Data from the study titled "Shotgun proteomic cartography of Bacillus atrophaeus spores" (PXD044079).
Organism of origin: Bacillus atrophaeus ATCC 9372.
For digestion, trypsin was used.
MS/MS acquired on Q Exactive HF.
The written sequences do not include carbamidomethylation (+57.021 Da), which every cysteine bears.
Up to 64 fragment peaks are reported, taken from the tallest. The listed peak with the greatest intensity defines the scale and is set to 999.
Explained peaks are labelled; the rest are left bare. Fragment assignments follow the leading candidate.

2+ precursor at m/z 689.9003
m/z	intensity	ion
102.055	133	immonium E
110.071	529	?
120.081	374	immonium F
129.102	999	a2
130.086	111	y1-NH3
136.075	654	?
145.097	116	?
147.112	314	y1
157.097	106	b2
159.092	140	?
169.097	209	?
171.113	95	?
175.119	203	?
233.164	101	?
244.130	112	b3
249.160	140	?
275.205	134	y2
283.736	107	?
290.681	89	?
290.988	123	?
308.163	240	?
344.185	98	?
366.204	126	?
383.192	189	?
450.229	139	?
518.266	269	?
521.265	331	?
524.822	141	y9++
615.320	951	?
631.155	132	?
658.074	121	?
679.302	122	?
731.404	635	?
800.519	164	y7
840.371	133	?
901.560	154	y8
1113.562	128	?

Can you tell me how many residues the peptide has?
Length: 13 residues.

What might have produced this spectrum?
GVSSFTGLELLKK 0.99

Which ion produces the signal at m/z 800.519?
The signal at m/z 800.519 corresponds to y7, namely the last 7 residues (GLELLKK), charge 1+.

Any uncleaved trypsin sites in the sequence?
1: after K12.